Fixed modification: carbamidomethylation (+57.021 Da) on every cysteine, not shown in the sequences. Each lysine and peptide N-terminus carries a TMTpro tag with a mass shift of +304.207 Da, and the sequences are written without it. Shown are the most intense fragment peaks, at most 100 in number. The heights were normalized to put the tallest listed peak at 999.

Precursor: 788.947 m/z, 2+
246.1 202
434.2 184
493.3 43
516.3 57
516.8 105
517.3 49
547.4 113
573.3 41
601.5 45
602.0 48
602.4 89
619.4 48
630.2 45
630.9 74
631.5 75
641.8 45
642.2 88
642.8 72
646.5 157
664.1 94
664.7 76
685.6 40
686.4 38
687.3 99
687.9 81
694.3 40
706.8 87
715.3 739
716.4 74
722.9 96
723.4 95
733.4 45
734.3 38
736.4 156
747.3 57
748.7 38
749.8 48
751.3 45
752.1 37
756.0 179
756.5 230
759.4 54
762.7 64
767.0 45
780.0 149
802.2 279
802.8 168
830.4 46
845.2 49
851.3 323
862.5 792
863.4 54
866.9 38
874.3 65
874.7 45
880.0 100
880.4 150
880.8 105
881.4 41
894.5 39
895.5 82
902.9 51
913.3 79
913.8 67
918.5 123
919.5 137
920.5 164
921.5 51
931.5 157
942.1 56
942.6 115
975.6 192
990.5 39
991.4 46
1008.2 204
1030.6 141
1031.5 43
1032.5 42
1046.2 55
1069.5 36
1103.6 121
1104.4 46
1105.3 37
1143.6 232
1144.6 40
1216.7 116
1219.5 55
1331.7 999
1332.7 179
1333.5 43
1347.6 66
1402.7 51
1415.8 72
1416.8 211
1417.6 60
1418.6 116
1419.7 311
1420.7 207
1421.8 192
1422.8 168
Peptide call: ELVTDLGAIDAR
Confidence: 99%
PTMs: only the fixed ones
Monoisotopic mass: 1575.8793 Da
Explained intensity: 42%
Bonds covered: 11 of 11
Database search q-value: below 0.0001
Organism: Streptomyces formicae
Precursor neutral mass: 1575.879 Da
Fragment ions:
246.1  y2
434.2  b1
547.4  b2
602.4  y6
646.5  b3
715.3  y7
716.4  y7+i
747.3  b4
780.0  prec-H2O²⁺
830.4  y8
862.5  b5
863.4  b5+i
931.5  y9
975.6  b6
1030.6  y10
1031.5  y10+i
1032.5  b7
1103.6  b8
1104.4  b8+i
1143.6  y11
1144.6  y11+i
1216.7  b9
1331.7  b10
1332.7  b10+i
1402.7  b11

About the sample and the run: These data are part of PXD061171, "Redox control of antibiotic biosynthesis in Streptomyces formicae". Derived from Streptomyces formicae. Conditions of this sample: material: whole-cell biomass; medium: SFM agar; time: 5 days growth. Proteins were subjected to digestion with trypsin. Instrument: Orbitrap Eclipse; fragmentation: CID. Fragment tolerance: 0.5 m/z.